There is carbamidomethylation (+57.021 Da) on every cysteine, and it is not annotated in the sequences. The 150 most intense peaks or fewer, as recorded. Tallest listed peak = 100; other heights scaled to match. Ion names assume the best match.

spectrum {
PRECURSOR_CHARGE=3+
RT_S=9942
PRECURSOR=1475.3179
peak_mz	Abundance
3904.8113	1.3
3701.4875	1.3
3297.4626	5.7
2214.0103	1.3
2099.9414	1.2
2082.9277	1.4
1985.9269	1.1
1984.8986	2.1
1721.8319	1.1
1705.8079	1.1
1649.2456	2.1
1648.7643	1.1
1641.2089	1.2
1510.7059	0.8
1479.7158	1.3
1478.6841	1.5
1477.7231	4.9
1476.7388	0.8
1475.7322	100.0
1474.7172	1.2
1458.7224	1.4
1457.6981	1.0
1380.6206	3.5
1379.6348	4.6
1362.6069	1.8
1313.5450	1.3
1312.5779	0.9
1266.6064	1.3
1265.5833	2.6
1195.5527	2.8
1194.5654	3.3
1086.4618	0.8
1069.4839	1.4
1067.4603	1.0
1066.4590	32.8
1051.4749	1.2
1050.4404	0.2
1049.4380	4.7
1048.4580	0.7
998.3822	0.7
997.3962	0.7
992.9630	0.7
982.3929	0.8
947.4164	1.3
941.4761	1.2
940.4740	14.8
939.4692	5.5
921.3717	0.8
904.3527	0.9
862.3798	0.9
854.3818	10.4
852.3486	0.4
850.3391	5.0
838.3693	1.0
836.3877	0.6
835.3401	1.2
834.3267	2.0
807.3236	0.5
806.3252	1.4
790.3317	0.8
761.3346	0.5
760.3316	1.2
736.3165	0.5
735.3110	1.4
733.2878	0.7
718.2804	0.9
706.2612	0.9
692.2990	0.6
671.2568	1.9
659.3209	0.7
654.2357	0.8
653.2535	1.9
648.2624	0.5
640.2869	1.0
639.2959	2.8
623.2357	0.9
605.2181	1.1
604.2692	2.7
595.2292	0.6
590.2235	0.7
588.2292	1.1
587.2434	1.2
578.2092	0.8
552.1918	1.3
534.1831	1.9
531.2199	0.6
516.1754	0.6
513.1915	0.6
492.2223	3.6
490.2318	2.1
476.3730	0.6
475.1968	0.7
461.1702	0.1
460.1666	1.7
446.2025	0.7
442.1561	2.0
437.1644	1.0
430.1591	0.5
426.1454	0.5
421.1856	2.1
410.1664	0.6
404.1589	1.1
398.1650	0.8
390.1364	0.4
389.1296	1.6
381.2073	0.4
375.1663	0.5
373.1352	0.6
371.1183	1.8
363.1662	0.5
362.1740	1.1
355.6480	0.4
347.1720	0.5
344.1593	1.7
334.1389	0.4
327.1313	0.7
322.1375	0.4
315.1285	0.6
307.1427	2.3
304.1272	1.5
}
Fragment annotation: y2 307.14; y3 421.19; y4 492.22; y5 639.30; y7 854.38; y9 1066.46; y10 1194.57; y11 1265.58; y12 1379.63; y13 1478.68; y17 1984.90; y17++ 992.96; y18 2099.94; b3 322.14; b4 437.16; b5 552.19; b6 623.24; y3-NH3 404.16; y4-NH3 475.20; y9-H2O 1048.46; y9-NH3 1049.44; y12-NH3 1362.61; y18-NH3 2082.93; b3-H2O 304.13; b5-H2O 534.18; b6-H2O 605.22; b7-H2O 733.29; b8-H2O 834.33; b9-H2O 997.40; b9-NH3 998.38; DAQ internal 315.13; QFA internal 347.17; SQF internal 363.17; ADDA internal 373.14; SADD internal 389.13; DDAQ internal 430.16; PYTQ internal 490.23; PYTQN internal 604.27; PYTQNM internal 735.31; SADD internal 13C 390.14; PYTQNM internal 13C 736.32; y9-NH3 13C 1050.44; y9 13C 1067.46
Putative IDs: {"YSADDAQTYLPYTQNMDAYLDTYNQVNAKPDSQFANCK": "90%"}
PTMs: only the fixed ones
Molecular formula: C192H279N49O68S2
Precursor mass error: -0.1 ppm
Intensity explained: 33%
Bond coverage: 16 of 37
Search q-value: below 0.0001
Observed mass: 4422.932 Da
Order not fixed by the main ion series: Y1-A3, Q7-L20, T22-Q25, P30-D31, S32-Q33, C37-K38

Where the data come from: In terms of species, the sample is from Schistosoma mansoni. Digested with trypsin.